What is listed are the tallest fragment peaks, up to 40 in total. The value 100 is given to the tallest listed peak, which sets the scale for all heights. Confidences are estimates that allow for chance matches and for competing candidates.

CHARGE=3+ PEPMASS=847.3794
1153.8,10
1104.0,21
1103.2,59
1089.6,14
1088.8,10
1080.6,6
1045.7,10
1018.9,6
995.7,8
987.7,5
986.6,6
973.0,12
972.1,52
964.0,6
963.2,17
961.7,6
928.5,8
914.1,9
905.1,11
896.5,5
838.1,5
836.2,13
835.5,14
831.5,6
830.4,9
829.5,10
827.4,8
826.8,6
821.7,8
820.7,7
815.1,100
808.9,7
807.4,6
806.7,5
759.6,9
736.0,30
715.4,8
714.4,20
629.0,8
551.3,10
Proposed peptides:
1) SFESFPDKDNESNDTLYGFAEK, probability 90%
Modifications: none
Formula: C112H158N26O42
Theoretical neutral mass: 2539.1027 Da
Precursor mass error: +5.4 ppm
Intensity explained: 32%
Bond coverage: 7 of 21
Order taken from the database: S1-F2, E3-S4, P6-D14, G18-K22
Interpreted peaks:
1153.8,10 "y20 2+"
1104.0,21 "?"
1103.2,59 "?"
1089.6,14 "?"
1088.8,10 "?"
1080.6,6 "?"
1045.7,10 "y18 2+"
1018.9,6 "?"
995.7,8 "b17 2+"
987.7,5 "?"
986.6,6 "b17-H2O 2+"
973.0,12 "?"
972.1,52 "y17 2+"
964.0,6 "?"
963.2,17 "y17-H2O 2+"
961.7,6 "?"
928.5,8 "y8"
914.1,9 "b16 2+"
905.1,11 "b16-H2O 2+"
896.5,5 "?"
838.1,5 "?"
836.2,13 "?"
835.5,14 "?"
831.5,6 "?"
830.4,9 "?"
829.5,10 "?"
827.4,8 "y7"
826.8,6 "?"
821.7,8 "?"
820.7,7 "?"
815.1,100 "?"
808.9,7 "?"
807.4,6 "?"
806.7,5 "b14 2+"
759.6,9 "?"
736.0,30 "?"
715.4,8 "y6 M+1"
714.4,20 "y6"
629.0,8 "?"
551.3,10 "y5"

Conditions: Biological source: Magallana gigas. Sample details: material: gill mitochondria; extract: phosphoprotein-enriched mitochondrial proteins. The digesting enzyme was trypsin. The fragment scans are low resolution (about ±0.5 m/z).